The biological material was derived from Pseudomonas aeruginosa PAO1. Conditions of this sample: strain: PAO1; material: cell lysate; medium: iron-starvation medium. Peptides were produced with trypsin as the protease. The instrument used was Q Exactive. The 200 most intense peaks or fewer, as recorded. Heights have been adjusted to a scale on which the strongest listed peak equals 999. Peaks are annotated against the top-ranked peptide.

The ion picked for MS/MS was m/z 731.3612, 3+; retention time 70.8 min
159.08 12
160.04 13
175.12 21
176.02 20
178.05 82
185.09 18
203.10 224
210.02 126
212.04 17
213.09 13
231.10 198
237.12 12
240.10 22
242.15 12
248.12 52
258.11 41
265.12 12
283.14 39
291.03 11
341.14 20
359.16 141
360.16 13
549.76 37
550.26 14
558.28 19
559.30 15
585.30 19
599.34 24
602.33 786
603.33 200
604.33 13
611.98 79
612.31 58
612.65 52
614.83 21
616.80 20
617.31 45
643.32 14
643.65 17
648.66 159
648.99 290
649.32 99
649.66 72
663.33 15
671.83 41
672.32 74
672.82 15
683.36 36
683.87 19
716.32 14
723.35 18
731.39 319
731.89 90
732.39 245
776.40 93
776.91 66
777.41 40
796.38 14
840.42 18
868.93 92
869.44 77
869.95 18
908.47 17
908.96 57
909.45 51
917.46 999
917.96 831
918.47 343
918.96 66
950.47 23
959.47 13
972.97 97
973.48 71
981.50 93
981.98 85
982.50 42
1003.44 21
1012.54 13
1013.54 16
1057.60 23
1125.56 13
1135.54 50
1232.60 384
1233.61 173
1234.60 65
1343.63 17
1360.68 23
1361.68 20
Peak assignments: {"175.12": "y1", "602.33": "y5", "959.47": "y8", "558.28": "y9 2+", "614.83": "y10 2+", "683.36": "y11 2+", "776.40": "y13 2+", "840.42": "y14 2+", "868.93": "y15 2+", "917.46": "y16 2+", "611.98": "y16 3+", "981.50": "y17 2+", "231.10": "b2", "359.16": "b3", "617.31": "b11 2+", "585.30": "y5-NH3", "908.47": "y16-H2O 2+", "908.96": "y16-NH3 2+", "972.97": "y17-NH3 2+", "213.09": "b2-H2O", "341.14": "b3-H2O", "203.10": "a2", "240.10": "internal EQ-H2O", "258.11": "internal EQ", "283.14": "internal QPG", "360.16": "b3 13C", "603.33": "y5 13C", "604.33": "y5 13C2", "612.31": "y16 3+ 13C", "612.65": "y16 3+ 13C2", "683.87": "y11 2+ 13C", "776.91": "y13 2+ 13C", "777.41": "y13 2+ 13C2", "869.44": "y15 2+ 13C", "869.95": "y15 2+ 13C2", "909.45": "y16-NH3 2+ 13C", "917.96": "y16 2+ 13C", "918.47": "y16 2+ 13C2", "918.96": "y16 2+ 13C3", "973.48": "y17-NH3 2+ 13C"}
Assignment: TEQPGQGEHLRELDPQTTR [confident, 99%]
Mods: none
Calculated mass: 2191.0618 Da
Mass error: -0.0 ppm
Bond coverage: 11 of 18
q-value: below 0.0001
Source protein: Probable non-ribosomal peptide synthetase (PA2402, Q9I179)
Location: 1747-1765
Observed mass: 2191.062 Da